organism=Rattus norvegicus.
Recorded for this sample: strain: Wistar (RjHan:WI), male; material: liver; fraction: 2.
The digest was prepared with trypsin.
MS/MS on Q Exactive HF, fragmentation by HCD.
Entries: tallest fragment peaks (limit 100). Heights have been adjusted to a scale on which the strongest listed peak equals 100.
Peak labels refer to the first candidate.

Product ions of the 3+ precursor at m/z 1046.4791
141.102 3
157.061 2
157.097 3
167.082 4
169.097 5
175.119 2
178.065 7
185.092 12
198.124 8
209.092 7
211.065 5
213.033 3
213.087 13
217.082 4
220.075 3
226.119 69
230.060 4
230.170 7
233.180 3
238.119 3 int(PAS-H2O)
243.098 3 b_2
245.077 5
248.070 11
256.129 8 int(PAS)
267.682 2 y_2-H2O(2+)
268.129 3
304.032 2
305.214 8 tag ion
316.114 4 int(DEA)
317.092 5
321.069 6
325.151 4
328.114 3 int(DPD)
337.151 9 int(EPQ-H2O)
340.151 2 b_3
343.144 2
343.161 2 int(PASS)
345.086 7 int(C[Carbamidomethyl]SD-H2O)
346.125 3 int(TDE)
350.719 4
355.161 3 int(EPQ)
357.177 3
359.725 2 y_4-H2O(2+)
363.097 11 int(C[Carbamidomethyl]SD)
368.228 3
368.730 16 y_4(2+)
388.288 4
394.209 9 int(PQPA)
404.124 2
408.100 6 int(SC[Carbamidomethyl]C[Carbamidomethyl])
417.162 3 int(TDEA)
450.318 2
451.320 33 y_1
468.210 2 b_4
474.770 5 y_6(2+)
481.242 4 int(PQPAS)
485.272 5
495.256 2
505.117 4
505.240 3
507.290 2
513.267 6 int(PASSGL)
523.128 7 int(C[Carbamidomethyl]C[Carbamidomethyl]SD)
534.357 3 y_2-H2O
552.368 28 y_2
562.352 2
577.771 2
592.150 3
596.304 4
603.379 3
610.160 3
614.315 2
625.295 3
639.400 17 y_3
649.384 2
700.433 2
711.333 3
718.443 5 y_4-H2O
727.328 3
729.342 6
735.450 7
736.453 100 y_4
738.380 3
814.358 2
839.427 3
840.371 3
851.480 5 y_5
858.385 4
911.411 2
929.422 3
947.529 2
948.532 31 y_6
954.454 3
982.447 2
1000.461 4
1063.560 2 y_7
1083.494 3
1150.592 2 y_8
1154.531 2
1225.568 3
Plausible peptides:
1. [Acetyl]-AEPQPASSGLTDEAALSC[Carbamidomethyl]C[Carbamidomethyl]SDPDPSTK[TMTpro] - highly likely, 90%
PTMs: acetylation on the N-terminus, carbamidomethylation on C18, carbamidomethylation on C19 and a TMTpro tag on K27 | Formula: C122[13C]7H206N32[15N]2O52S2 | Precursor mass error: +0.6 ppm | Protein match: Lactoylglutathione lyase (Glo1, Q6P7Q4)